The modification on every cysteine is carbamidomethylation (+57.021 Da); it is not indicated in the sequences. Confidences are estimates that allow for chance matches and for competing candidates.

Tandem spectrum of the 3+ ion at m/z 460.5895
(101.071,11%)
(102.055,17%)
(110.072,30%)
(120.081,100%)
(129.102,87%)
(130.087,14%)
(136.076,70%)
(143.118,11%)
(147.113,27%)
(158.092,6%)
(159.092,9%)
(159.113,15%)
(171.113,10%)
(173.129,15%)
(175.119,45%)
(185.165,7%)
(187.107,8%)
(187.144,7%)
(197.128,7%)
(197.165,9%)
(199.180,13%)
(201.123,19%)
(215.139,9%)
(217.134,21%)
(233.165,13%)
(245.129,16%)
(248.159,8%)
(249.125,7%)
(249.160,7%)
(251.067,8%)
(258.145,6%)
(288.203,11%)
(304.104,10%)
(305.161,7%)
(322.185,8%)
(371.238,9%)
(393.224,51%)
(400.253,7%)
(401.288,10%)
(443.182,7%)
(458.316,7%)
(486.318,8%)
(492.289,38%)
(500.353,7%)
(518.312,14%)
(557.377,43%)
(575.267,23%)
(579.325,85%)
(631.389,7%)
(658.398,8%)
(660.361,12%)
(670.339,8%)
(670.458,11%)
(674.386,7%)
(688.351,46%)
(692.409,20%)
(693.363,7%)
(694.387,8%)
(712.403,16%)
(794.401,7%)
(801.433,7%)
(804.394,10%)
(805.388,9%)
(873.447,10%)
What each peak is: 175.119 = y1 +R, 322.185 = y2 +F, 393.224 = y3 +A, 492.289 = y4 +V, 579.325 = y5 +S, 692.409 = y6 +L, 575.267 = b5, 688.351 = b6 +L, 801.433 = b7 +L, 158.092 = y1-NH3, 305.161 = y2-NH3, 670.339 = b6-H2O, 258.145 = SVA internal, 102.055 = imm E, 120.081 = imm F
First choice: KTSEELLSVAFR
How sure: 99%
Other contenders: none
Mods: none; Matched intensity: 40%; Bonds covered: 7 of 11; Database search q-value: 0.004; Source protein: EF-hand domain-containing protein (PMEA_00009191, A0AAU9WPM9); Peptide ends: one end was not made by the enzyme; Order not shown by the fragments: K1-E5

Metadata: The biological material was derived from Pocillopora acuta. Sample conditions: material: whole larvae (pool of 10); time: stage 4 settler. Proteolysis was carried out with trypsin. Instrument: Q Exactive HF (fragmentation by HCD).